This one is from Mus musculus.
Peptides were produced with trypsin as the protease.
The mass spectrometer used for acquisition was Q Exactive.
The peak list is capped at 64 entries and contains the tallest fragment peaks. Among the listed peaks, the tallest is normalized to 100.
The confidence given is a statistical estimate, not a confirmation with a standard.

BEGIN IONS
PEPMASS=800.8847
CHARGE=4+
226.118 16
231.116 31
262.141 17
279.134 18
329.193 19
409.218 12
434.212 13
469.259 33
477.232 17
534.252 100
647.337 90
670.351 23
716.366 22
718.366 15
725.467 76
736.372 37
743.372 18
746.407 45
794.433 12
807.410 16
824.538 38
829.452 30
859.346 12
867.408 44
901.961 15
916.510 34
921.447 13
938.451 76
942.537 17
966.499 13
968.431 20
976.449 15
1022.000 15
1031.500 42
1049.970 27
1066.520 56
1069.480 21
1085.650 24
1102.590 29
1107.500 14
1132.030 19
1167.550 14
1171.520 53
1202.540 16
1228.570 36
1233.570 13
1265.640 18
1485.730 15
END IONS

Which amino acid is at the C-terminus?
Lysine [K].

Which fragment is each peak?
262.141 → y2+
477.232 → y4+
534.252 → y5+
647.337 → y6+
746.407 → y7+
916.510 → y9+
1102.590 → y10+
1265.640 → y11+
901.961 → y16++
1066.520 → y19++
1132.030 → y20++
1167.550 → y21++
736.372 → b7+
867.408 → b8+
434.212 → b8++
938.451 → b9+
1069.480 → b10+
968.431 → b18++
1049.970 → b19++
1171.520 → b21++
1022.000 → y18-H2O++
718.366 → b7-H2O+

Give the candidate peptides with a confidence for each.
NVAHNSLMAMAEETGEHLYWGLVLGSQDK
Estimated confidence: 99%

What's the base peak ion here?
The ion observed at m/z 534.252 is y5+. It represents the last 5 residues (GSQDK), charge 1+.

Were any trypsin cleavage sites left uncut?
No, none.